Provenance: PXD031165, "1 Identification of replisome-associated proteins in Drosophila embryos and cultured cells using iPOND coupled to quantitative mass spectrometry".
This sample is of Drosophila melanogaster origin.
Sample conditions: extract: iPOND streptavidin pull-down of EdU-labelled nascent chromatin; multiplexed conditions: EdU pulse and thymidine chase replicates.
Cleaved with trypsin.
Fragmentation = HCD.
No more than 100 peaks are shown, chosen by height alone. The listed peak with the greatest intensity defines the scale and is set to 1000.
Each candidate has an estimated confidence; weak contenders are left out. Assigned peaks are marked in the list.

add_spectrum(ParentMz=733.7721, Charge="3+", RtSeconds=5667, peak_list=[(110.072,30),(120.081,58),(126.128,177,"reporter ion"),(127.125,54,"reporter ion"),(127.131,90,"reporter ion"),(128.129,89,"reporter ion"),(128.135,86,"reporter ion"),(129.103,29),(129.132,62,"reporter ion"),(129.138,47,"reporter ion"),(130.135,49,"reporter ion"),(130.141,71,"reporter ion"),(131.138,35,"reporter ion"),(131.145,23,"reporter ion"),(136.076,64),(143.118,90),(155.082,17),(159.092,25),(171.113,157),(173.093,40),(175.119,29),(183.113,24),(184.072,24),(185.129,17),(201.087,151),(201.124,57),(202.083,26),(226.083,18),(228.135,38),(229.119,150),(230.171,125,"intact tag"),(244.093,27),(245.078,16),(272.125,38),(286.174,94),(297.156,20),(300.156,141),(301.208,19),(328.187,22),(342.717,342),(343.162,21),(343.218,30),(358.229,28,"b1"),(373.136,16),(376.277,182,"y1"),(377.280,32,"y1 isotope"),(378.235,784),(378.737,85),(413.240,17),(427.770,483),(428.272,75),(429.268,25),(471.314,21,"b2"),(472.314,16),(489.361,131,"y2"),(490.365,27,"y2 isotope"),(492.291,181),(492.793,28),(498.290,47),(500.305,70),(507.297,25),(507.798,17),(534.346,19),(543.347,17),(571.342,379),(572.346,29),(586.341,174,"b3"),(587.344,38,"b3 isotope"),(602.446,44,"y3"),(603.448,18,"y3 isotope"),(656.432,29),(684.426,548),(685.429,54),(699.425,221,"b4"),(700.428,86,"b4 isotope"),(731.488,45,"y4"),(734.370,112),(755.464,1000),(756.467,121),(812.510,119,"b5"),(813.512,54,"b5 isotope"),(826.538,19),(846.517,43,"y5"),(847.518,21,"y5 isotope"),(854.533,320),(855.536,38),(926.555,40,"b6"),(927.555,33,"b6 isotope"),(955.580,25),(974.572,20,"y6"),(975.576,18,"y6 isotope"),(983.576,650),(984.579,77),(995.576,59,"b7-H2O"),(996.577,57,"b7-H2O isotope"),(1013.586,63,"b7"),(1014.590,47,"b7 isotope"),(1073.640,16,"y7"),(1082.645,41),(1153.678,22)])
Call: [TMT6plex]-QLDLINSIVQDELLK[TMT6plex]
Confidence in the match: firm, 99%
Other candidates: -
Mods: a TMT 6/10/11-plex tag on the N-terminus and a TMT 6/10/11-plex tag on K15
Formula: C93[13C]8H173N21[15N]2O30
Matched intensity: 26%
Order taken from the database: none